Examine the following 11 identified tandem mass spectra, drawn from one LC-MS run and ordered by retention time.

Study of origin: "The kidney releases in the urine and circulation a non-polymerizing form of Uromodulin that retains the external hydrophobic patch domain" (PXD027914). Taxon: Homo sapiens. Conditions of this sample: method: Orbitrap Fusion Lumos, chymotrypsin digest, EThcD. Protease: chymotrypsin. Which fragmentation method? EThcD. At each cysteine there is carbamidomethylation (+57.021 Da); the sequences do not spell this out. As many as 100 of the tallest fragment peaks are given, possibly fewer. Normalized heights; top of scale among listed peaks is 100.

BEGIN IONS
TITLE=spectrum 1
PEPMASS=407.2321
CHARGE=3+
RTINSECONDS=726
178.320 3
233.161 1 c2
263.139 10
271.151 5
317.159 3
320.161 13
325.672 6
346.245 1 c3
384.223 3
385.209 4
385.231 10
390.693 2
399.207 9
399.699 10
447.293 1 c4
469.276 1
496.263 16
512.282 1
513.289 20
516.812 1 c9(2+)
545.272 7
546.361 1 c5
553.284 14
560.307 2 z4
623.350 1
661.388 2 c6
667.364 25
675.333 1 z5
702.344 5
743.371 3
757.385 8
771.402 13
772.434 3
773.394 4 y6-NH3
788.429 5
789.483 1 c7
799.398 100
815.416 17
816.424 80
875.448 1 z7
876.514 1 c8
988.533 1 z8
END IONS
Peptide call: SKLTVDKSRW, high
Theoretical neutral mass: 1218.6721 Da
Share of listed intensity explained: 5%
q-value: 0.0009

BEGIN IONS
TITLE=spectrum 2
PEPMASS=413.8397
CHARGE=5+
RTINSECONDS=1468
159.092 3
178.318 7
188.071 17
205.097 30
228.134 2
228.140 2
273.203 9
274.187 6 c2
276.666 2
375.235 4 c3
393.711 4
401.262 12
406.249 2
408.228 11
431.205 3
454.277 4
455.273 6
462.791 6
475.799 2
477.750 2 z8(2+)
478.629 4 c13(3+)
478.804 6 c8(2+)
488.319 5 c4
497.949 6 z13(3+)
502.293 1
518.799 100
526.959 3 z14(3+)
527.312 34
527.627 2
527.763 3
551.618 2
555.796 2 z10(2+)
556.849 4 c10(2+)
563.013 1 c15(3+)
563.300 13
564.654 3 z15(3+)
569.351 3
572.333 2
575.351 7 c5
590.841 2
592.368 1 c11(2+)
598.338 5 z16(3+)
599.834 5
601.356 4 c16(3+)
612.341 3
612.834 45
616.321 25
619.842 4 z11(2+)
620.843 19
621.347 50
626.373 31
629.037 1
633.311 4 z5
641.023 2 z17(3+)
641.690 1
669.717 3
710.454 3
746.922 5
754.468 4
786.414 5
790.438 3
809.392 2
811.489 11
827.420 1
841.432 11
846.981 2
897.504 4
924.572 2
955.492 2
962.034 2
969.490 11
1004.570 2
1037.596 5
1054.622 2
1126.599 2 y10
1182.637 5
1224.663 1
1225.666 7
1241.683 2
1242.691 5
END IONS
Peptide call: KQTISRPKGVALHRPDVY, high
Theoretical neutral mass: 2064.1592 Da
Share of listed intensity explained: 12%
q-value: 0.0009

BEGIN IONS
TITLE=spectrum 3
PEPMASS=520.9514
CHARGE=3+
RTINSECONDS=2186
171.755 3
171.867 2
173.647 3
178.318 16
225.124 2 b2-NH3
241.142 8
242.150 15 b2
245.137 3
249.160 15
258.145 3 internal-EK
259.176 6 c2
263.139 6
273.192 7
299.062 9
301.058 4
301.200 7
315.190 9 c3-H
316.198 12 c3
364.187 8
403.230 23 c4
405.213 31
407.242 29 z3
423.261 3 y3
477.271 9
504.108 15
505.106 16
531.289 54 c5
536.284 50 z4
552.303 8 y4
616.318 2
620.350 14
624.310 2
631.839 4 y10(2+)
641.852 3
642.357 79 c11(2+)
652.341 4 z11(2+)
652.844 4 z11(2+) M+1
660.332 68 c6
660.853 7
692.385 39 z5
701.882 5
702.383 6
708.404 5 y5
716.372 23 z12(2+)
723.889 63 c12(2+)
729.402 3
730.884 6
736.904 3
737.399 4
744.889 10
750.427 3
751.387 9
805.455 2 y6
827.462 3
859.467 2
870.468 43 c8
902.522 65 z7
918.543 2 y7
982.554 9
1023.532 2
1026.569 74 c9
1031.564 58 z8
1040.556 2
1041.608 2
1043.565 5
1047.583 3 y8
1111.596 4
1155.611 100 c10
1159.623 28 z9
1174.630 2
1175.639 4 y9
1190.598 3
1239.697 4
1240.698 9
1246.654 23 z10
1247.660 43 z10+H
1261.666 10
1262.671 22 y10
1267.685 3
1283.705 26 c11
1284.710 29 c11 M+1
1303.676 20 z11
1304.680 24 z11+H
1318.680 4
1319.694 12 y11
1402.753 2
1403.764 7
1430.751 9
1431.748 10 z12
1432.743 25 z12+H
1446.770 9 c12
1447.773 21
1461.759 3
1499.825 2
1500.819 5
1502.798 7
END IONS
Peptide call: LQGSQELPREKYL, very high
Theoretical neutral mass: 1559.8308 Da
Share of listed intensity explained: 76%
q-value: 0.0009

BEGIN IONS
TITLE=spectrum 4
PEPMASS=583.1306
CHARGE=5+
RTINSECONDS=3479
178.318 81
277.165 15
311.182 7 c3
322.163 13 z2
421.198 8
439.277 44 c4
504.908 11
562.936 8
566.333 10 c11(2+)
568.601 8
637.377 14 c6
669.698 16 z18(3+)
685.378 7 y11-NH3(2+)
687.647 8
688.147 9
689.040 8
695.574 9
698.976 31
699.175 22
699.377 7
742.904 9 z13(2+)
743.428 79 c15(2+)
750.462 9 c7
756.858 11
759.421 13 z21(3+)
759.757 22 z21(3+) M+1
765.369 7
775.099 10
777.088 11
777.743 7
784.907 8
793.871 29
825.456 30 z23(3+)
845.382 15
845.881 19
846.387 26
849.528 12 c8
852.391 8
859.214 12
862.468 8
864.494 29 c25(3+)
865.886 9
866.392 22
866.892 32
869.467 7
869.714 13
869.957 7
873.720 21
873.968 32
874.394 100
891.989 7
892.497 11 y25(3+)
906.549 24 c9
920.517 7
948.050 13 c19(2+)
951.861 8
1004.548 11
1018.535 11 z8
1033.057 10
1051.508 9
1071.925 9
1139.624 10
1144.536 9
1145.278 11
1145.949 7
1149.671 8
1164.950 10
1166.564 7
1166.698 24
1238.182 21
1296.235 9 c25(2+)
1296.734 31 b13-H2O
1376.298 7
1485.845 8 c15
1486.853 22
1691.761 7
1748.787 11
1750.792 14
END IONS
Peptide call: HVGKTPIVGQPSIPGGPVRLCPGRIRY, high
Theoretical neutral mass: 2910.6127 Da
Share of listed intensity explained: 33%
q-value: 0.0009

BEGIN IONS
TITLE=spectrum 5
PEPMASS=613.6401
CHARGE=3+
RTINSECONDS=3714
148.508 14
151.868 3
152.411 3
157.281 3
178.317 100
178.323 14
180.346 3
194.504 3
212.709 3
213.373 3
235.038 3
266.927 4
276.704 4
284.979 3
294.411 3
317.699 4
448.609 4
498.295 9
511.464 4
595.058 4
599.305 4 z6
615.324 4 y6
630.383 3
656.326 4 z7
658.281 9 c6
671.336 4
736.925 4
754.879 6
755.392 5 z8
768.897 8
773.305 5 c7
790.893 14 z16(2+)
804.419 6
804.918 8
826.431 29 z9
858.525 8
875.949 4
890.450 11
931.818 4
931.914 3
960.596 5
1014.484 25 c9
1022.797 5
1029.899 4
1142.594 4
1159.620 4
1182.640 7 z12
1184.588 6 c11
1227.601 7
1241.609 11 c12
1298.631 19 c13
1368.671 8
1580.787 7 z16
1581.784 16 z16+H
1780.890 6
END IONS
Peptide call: NQDPADDLKAVGGKPAGW, high
Theoretical neutral mass: 1837.8959 Da
Share of listed intensity explained: 35%
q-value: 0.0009

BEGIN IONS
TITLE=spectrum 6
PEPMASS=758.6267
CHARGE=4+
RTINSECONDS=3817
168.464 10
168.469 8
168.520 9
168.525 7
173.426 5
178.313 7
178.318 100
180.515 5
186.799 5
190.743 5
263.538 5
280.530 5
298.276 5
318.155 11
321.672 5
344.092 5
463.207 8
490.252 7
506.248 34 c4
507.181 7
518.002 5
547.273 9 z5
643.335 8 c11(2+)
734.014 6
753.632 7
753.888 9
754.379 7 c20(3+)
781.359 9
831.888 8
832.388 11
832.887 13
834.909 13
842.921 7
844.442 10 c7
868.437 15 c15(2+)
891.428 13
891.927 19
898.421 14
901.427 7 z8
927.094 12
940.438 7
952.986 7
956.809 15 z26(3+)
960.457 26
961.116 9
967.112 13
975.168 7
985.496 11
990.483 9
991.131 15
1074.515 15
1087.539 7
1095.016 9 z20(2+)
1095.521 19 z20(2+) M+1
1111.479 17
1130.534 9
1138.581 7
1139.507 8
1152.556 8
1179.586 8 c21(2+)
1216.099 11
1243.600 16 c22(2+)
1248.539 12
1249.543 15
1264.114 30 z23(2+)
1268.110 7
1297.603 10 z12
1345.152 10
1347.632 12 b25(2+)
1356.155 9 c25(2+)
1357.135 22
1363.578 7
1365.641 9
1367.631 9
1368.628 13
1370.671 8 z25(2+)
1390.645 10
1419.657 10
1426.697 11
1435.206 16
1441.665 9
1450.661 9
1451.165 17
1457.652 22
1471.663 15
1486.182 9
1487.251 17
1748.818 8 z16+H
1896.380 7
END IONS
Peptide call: M(+15.99)QRGQPLSPEKYVTSAPMPEPQAPGRY, high
Theoretical neutral mass: 3030.4692 Da
Share of listed intensity explained: 23%
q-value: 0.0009

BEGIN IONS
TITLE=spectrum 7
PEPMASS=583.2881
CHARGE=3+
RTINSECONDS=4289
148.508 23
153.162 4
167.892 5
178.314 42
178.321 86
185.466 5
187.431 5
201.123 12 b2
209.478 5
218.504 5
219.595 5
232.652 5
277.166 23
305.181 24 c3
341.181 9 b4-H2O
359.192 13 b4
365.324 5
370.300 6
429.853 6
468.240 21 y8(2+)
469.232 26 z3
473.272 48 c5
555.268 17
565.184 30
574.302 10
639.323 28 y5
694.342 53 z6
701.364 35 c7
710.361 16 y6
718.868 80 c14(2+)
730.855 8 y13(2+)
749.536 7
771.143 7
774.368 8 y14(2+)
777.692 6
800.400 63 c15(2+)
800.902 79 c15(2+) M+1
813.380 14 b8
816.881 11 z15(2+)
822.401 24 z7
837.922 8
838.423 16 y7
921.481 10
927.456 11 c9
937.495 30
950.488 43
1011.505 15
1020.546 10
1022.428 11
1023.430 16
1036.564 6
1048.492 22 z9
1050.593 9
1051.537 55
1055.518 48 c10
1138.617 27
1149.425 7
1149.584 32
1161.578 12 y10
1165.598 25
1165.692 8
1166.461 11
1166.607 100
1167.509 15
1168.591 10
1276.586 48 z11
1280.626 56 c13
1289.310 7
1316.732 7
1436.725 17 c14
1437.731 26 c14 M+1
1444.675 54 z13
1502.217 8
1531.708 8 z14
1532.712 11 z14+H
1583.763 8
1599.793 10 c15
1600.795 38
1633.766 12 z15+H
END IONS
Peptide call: VTSAPMPEPQAPGRYF, very high
Theoretical neutral mass: 1746.8399 Da
Share of listed intensity explained: 53%
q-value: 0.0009

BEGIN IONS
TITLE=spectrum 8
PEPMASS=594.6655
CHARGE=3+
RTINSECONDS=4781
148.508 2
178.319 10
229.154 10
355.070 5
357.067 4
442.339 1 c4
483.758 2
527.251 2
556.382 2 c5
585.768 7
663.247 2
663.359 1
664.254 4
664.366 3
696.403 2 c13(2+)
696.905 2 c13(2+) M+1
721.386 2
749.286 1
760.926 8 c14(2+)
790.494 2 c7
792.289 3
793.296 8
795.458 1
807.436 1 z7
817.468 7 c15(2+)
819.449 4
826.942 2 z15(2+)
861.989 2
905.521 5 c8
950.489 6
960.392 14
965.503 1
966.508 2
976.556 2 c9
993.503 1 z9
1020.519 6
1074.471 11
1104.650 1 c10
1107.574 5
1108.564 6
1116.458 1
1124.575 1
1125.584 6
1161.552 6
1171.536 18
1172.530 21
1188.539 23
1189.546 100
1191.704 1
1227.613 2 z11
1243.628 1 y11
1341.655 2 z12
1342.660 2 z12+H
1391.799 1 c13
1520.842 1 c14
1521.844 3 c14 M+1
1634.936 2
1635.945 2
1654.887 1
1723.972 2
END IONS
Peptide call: LLVVNHPDAKSTVELF, high
Theoretical neutral mass: 1780.9723 Da
Share of listed intensity explained: 14%
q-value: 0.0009

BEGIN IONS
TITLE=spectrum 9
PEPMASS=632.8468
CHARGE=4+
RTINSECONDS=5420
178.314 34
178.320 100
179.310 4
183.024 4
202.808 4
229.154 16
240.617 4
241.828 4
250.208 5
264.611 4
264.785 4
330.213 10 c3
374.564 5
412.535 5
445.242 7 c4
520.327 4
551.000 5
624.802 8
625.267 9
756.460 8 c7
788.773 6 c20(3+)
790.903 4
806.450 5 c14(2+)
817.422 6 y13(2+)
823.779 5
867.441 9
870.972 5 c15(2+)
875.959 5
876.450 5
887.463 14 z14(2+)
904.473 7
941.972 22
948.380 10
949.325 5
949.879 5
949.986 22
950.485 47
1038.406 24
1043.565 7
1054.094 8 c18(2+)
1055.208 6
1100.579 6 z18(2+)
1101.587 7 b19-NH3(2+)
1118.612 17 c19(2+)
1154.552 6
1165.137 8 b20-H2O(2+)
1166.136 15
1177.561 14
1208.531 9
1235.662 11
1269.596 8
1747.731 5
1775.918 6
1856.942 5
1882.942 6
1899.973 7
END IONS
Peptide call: SPKDVLVRWLQGSQELPREKY, high
Theoretical neutral mass: 2527.3547 Da
Share of listed intensity explained: 18%
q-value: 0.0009

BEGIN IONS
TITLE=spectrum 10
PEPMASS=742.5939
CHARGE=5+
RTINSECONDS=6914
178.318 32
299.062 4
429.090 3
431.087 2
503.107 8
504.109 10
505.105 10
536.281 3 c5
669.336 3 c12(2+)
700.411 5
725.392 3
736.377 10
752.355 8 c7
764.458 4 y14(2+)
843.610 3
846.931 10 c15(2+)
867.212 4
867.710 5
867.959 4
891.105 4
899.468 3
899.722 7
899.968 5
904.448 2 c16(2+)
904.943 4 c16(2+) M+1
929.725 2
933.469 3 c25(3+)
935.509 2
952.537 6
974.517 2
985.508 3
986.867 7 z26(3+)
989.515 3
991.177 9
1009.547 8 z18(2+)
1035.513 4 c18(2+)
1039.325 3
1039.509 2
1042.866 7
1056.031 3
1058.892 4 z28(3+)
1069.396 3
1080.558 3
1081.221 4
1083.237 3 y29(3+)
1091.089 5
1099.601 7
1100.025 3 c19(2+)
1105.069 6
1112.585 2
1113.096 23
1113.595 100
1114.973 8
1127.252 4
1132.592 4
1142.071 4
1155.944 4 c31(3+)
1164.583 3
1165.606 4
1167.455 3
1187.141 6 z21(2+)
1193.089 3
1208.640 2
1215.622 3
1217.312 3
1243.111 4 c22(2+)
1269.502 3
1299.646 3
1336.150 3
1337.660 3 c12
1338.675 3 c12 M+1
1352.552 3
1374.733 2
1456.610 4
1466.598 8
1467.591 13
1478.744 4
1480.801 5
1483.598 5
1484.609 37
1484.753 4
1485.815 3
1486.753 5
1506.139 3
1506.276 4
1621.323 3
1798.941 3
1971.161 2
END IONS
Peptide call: TVNFGDTEEAKKQINDYVEKGTQGKIVDLVKEL, high
Theoretical neutral mass: 3707.9258 Da
Share of listed intensity explained: 15%
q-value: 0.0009

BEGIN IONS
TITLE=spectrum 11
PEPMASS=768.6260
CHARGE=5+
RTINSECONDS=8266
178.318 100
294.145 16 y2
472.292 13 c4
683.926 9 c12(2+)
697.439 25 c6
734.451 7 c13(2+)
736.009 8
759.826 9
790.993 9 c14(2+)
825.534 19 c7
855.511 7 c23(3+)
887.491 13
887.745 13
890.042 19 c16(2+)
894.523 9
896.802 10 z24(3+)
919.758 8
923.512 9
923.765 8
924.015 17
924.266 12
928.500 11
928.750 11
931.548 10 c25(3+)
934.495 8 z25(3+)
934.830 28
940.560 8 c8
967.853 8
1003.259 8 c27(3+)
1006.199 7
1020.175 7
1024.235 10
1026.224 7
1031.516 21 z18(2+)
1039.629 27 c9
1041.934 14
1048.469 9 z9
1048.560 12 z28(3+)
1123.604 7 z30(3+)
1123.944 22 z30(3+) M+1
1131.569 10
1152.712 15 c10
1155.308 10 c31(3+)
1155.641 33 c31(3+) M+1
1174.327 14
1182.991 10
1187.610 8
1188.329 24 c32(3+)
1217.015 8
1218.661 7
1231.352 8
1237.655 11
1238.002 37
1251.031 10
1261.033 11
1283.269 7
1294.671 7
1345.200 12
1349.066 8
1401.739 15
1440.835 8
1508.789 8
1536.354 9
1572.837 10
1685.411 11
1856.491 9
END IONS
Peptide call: IFPPKPKDVLTITLTPKVTCVVVDISKDDPEVQF, high
Theoretical neutral mass: 3838.0842 Da
Share of listed intensity explained: 39%
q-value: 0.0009